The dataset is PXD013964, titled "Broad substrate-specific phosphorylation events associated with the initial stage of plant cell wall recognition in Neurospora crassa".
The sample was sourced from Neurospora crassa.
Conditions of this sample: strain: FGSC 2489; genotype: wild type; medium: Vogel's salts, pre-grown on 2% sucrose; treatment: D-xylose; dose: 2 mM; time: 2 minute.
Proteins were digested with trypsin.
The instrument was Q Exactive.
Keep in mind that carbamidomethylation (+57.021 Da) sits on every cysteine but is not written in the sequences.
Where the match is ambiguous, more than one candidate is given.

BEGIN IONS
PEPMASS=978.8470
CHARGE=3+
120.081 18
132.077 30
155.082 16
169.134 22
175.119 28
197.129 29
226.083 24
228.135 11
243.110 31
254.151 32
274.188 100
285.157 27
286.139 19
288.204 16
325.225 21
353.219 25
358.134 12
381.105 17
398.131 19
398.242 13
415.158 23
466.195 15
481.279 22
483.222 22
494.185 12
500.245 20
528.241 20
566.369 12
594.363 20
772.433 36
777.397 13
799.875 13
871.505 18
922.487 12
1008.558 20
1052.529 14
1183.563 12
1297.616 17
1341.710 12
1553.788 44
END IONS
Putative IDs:
1. NQDGLLPVGVQLFPDWFHVGQVVDVR	90%
Share of listed intensity explained: 74%
Observed mass: 2933.519 Da
Assigned peaks: [(120.08, "immonium F"), (169.13, "PV-CO internal"), (175.12, "y1"), (197.13, "PV internal"), (226.08, "b2-NH3"), (228.14, "VQ internal"), (243.11, "b2"), (254.15, "PVG internal"), (274.19, "y2"), (285.16, "GVQ internal"), (286.14, "DGL internal"), (353.22, "PVGV internal"), (358.13, "b3"), (398.13, "b4-NH3"), (398.24, "GVQL internal"), (415.16, "b4"), (481.28, "PVGVQ internal"), (500.25, "a5"), (528.24, "b5"), (594.36, "PVGVQL internal"), (772.43, "y7"), (777.40, "y13²⁺"), (871.51, "y8"), (1008.56, "y9"), (1341.71, "y11"), (1553.79, "y13")]